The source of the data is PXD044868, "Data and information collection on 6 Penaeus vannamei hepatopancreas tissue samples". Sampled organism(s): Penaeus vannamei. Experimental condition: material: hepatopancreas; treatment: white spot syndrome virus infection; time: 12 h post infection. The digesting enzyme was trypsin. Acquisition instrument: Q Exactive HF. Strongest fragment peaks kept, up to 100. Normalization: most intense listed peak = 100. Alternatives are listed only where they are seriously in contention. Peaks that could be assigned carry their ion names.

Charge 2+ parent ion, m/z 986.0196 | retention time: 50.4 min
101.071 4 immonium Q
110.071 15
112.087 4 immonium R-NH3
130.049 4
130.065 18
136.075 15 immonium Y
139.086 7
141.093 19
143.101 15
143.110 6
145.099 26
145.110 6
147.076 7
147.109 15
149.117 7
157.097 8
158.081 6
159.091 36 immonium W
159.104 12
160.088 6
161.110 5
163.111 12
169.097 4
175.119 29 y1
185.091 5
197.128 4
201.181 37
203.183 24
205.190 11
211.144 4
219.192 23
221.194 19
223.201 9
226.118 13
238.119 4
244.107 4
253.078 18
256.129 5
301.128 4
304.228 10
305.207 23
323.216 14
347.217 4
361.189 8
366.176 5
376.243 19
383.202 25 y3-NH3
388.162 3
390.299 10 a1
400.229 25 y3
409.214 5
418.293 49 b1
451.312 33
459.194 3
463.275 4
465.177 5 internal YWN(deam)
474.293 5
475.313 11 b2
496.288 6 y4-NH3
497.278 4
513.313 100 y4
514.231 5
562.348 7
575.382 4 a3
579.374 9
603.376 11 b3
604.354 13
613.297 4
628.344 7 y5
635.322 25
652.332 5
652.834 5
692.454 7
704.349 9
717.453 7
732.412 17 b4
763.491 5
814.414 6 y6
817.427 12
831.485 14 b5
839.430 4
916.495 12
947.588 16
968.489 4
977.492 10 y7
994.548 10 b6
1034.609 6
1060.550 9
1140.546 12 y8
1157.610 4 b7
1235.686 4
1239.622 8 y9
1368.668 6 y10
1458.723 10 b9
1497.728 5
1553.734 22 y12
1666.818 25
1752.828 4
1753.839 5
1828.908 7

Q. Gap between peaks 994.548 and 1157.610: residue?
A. Subtraction gives 163.062, which matches the residue mass of tyrosine (Y) (163.063).

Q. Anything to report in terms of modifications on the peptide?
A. Yes. Present: an iTRAQ 8-plex tag on the N-terminus and deamidation on N9.

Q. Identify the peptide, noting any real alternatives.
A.
1. (itraq8)-LGQEVYYWN(deam)LPQR, 99%

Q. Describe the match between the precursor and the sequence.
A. The calculated m/z is 986.0175, so the error is +2.1 ppm.

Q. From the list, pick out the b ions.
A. b1, b2, b3, b4, b5, b6, b7 and b9.